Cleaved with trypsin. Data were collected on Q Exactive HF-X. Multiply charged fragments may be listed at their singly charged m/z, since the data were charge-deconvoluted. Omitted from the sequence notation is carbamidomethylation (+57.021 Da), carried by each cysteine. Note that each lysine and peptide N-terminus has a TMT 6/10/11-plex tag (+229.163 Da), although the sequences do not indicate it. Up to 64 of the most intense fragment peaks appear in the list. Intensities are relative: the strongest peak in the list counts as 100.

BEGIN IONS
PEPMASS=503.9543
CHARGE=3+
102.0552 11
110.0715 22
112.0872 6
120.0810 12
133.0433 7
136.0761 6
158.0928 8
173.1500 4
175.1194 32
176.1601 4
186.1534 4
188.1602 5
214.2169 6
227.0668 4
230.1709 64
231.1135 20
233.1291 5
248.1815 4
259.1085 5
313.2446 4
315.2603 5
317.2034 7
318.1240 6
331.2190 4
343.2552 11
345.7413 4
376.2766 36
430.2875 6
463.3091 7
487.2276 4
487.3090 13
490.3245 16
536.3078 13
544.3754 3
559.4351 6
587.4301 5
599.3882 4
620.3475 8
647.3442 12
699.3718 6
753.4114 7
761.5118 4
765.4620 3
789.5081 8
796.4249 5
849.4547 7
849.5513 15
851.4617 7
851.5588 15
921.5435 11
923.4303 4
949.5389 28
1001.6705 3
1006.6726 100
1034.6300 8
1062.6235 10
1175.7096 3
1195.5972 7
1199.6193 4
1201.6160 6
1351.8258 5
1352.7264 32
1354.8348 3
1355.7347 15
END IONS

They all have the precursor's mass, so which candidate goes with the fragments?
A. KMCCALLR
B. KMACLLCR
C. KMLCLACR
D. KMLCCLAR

Pick B, KMACLLCR.

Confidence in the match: 99%
Annotated peaks: intact tag = 230.1709, y1 = 175.1194, b4 = 949.5389, a4 = 921.5435, b5 = 1062.6235, y1-NH3 = 158.0928, a5 = 1034.6300, b3 = 789.5081, C(cam) immonium = 133.0433, a1 = 559.4351, R-NH3 immonium = 112.0872, y2-NH3 = 318.1240, b1 = 587.4301, a3 = 761.5118, y7 = 923.4303, b6 = 1175.7096